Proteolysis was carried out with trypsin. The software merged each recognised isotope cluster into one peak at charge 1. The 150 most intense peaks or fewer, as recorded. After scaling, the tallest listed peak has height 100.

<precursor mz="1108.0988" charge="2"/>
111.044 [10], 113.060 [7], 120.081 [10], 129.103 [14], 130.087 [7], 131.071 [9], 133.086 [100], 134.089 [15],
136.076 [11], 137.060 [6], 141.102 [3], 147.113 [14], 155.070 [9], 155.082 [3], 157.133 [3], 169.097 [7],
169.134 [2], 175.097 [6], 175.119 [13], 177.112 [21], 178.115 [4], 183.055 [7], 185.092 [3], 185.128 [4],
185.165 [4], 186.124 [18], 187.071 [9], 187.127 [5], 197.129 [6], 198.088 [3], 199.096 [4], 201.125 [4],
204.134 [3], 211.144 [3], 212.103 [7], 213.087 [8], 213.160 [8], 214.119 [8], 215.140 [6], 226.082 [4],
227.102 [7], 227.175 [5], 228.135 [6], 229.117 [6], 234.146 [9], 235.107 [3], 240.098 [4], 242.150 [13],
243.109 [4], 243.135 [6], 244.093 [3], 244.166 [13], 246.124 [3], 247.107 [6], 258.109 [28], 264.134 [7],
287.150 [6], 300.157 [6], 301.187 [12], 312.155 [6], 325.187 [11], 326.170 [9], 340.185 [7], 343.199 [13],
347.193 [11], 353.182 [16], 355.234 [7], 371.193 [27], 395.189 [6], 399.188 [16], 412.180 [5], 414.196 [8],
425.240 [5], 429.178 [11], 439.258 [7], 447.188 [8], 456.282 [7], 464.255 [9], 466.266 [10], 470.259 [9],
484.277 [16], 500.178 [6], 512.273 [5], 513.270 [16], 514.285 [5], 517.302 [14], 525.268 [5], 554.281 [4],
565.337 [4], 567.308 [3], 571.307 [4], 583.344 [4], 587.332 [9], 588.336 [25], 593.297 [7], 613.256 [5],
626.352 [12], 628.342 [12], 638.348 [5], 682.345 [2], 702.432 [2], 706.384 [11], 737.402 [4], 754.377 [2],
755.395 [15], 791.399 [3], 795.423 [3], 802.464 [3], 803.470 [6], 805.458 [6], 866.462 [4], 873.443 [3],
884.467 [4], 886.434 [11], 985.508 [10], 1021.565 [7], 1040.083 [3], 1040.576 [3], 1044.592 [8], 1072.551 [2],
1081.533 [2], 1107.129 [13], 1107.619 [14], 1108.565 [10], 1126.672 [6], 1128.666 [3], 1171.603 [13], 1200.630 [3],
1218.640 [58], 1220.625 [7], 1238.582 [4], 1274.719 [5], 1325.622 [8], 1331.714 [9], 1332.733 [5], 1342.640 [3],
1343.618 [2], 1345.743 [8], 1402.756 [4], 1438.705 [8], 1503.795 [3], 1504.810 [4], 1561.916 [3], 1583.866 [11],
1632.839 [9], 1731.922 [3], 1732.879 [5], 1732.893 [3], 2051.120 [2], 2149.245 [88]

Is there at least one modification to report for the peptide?
No, none to report.

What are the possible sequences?
EGAILVETALPSTQVLEMVSK
Estimated probability: 99%

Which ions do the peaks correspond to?
y1-H2O 129.10; y1-NH3 130.09; y1 147.11; b2 187.07; y2 234.15; b3-H2O 240.10; internal GAI 242.15; b3 258.11; a4 343.20; b4-H2O 353.18; internal GAIL 355.23; b4 371.19; internal PSTQ 414.20; internal EMVS 447.19; a5 456.28; y4 464.26; b5-H2O 466.27; internal QVLE 470.26; b5 484.28; internal PSTQV 513.27; b6-H2O 565.34; b6 583.34; y5 593.30; internal PSTQVL 626.35; y6 706.38; b8-H2O 795.42; y7 805.46; y16^2+ 866.46; b9 884.47; y11-H2O 1200.63; y11 1218.64; y12 1331.71; y13 1402.76; y14 1503.80; y14 13C 1504.81; y15 1632.84; y16 1731.92

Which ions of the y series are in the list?
y1, y2, y4, y5, y6, y7, y11, y12, y13, y14, y15 and y16.